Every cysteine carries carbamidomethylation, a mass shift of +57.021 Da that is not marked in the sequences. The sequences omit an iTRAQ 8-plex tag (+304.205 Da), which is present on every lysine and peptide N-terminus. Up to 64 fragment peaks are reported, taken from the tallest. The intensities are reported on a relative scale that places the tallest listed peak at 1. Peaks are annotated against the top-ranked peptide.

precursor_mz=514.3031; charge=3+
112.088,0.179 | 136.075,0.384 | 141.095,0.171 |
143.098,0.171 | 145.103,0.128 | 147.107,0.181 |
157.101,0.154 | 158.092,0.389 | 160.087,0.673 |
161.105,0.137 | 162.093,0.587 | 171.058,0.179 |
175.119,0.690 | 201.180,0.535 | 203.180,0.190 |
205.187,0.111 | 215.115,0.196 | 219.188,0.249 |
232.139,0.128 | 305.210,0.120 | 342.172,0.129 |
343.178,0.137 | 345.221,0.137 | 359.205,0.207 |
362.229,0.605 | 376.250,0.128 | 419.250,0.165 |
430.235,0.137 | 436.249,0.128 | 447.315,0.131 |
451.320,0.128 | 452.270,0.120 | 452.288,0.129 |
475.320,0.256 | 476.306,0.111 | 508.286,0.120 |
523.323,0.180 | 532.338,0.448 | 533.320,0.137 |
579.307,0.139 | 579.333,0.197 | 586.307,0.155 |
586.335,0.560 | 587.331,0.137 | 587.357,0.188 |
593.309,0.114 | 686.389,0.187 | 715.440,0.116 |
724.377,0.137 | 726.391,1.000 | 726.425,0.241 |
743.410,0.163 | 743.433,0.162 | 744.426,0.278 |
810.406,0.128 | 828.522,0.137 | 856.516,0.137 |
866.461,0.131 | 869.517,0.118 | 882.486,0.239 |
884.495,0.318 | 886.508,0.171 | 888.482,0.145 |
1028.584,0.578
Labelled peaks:
ion	m/z
y(1)	175.119
y(3)	359.205
y(4)	430.235
y(6)	586.335
b(1)	362.229
b(2)	475.320
b(3)	532.338
b(5)	743.433
b(6)	856.516
y(1)-NH3	158.092
y(3)-NH3	342.172
a(2)	447.315
a(5)	715.440
a(6)	828.522
R-NH3 immonium	112.088
tag ion	305.210
Rank 1: GLGPNLVGVAPSR
ID confidence: confident, 99%
Chemical formula: C61[13C]7H117N20[15N]O19 | Calculated mass: 1539.9040 Da | Precursor error: -10.7 ppm | Bonds covered: 9 of 12 | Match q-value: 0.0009 | Observed mass: 1539.887 Da | Residues the ladder does not order: P4-N5, G8-V9, P11-S12

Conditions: The sample material stems from Mus musculus. Conditions of this sample: material: cultured fibroblast cells; time: 24 h treatment; medium: DMEM with 10% fetal bovine serum; mixed in run: normal NIH-3T3 and Ras-transformed NIH-3T3 cells treated with vehicle (DMSO), geldanamycin, PU-H71 or pochoxime A. Digested with trypsin. Instrument = TripleTOF 5600.